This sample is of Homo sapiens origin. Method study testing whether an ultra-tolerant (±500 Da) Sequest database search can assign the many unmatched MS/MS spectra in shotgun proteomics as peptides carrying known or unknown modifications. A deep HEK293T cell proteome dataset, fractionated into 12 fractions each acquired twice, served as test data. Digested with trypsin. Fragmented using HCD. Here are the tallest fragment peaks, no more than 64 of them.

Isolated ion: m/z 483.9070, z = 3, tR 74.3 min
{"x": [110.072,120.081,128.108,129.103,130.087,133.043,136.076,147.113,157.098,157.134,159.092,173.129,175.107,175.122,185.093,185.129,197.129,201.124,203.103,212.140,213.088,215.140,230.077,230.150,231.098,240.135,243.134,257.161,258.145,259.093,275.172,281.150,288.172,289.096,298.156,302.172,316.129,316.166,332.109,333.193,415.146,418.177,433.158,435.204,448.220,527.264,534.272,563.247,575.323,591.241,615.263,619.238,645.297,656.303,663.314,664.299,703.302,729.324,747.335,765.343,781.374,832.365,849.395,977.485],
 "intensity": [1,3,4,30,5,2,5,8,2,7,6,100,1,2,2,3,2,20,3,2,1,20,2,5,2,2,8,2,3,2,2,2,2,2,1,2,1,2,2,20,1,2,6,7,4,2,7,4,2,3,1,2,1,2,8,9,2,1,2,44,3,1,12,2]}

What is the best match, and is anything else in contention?
LEETKWEVC[Carbamidomethyl]QK
Match probability: 85%
Other candidates: IEETKWEVC[Carbamidomethyl]QK (15%)
The sequence fits with Ile and with Leu.

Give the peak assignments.
129.103 [y1-H2O] | 130.087 [y1-NH3] | 133.043 [immonium C(cam)] | 147.113 [y1] | 159.092 [immonium W] | 215.140 [a2] | 243.134 [b2] | 257.161 [y2-H2O] | 258.145 [y2-NH3] | 275.172 [y2] | 418.177 [y3-NH3] | 435.204 [y3] | 534.272 [y4] | 663.314 [y5] | 832.365 [y6-NH3] | 849.395 [y6] | 977.485 [y7]

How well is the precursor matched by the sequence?
Referenced to the computed m/z of 483.9063, the error is +1.5 ppm.

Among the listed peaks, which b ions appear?
b2.

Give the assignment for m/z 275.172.
The ion y2 gives the peak at m/z 275.172; it corresponds to the last 2 residues (QK), charge 1+.

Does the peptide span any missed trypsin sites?
Missed after K5; count 1.